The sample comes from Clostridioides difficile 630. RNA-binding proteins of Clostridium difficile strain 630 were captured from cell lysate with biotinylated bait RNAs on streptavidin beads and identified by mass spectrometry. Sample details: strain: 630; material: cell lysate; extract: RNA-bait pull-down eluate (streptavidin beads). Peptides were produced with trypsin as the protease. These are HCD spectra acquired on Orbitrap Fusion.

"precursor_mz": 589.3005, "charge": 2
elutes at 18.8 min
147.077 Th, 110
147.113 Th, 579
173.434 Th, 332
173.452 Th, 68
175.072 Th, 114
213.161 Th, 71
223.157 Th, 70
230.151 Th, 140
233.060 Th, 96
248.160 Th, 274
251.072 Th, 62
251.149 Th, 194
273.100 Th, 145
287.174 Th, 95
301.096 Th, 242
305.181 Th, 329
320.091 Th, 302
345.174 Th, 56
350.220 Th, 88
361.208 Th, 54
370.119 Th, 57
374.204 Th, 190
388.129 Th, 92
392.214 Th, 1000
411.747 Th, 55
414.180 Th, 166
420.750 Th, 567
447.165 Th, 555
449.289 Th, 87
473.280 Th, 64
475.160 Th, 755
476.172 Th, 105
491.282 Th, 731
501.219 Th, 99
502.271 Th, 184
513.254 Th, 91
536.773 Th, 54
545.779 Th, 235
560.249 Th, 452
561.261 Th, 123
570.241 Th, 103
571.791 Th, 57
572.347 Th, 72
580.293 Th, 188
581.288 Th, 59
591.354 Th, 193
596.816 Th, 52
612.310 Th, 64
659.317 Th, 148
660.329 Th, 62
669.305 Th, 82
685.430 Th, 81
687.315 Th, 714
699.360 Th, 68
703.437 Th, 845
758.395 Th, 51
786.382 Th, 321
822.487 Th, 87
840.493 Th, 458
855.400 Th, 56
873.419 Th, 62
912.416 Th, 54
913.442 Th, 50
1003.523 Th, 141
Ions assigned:
- 147.113: y1 +K
- 248.160: y2 +T
- 305.181: y3 +G
- 392.214: y4 +S
- 491.282: y5 +V
- 703.437: y7 +LV
- 840.493: y8 +H
- 420.750: y8++
- 1003.523: y9 +M(diox)
- 545.779: y10++ +S
- 175.072: b2 +SS
- 475.160: b4 +M(diox)H
- 687.315: b6 +LV
- 786.382: b7 +V
- 873.419: b8 +S
- 230.151: y2-H2O
- 287.174: y3-H2O
- 374.204: y4-H2O
- 685.430: y7-H2O
- 822.487: y8-H2O
- 411.747: y8-H2O++
- 536.773: y10-H2O++
- 320.091: b3-H2O
- 669.305: b6-H2O
- 855.400: b8-H2O
- 912.416: b9-H2O
- 147.077: a2
- 447.165: a4
- 659.317: a6
- 580.293: prec-H2O++
- 213.161: LV internal
- 223.157: HL-CO internal
- 233.060: SM(diox)-H2O internal
- 251.072: SM(diox) internal
- 251.149: HL internal
- 273.100: M(diox)H-CO internal
- 301.096: M(diox)H internal
- 345.174: VSGT internal
- 350.220: HLV internal
- 370.119: SM(diox)H-H2O internal
- 388.129: SM(diox)H internal
- 414.180: M(diox)HL internal
- 449.289: HLVV internal
First choice: SSM(diox)HLVVSGTK (prob. 90%)
Modified residues: dioxidation on M3
Mass error: +4.7 ppm
Explained intensity: 82%
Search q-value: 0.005
Measured neutral mass: 1176.586 Da